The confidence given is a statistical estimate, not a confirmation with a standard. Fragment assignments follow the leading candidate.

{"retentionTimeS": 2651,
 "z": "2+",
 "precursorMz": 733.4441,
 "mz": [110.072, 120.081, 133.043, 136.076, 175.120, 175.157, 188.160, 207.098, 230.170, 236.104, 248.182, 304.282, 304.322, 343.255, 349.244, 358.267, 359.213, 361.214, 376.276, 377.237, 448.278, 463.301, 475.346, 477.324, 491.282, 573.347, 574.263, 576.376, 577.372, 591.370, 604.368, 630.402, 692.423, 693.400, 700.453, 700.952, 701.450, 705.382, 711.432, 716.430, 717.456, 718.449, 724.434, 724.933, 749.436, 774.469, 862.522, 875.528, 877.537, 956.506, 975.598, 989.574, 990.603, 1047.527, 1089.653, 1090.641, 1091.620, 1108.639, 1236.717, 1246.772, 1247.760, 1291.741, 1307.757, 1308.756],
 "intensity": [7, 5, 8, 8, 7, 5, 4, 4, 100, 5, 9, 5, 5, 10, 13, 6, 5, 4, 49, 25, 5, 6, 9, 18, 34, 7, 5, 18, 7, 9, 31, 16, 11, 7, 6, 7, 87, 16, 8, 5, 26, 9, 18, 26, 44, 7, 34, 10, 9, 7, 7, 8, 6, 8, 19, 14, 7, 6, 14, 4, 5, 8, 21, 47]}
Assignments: 376.276 is y1 +K(+229.16), 477.324 is y2 +T, 591.370 is y3 +N, 692.423 is y4 +T, 749.436 is y5 +G, 862.522 is y6 +L, 975.598 is y7 +I, 1089.653 is y8 +N, 377.237 is b1 +(+229.16)-F, 491.282 is b2 +N, 604.368 is b3 +I, 717.456 is b4 +L, 774.469 is b5 +G, 875.528 is b6 +T, 989.574 is b7 +N, 358.267 is y1-H2O, 573.347 is y3-H2O, 349.244 is a1, 576.376 is a3, 724.434 is parent-H2O(2+), 724.933 is parent-NH3(2+), 120.081 is imm(F), 230.170 is intact tag
Assignment: (+229.16)-FNILGTNTK(+229.16)
Chance of being right: 0.99
Calculated monoisotopic mass: 1464.8706 Da
Precursor error: +2.1 ppm
Residues whose order the peaks leave open: none

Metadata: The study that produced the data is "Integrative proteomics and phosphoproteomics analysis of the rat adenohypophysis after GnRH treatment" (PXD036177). The sample is from Rattus norvegicus. The sample: material: adenohypophysis; multiplexed conditions: negative control and GnRH (gonadorelin) treated. Proteolytic enzyme: trypsin. Measured on Q Exactive HF (HCD).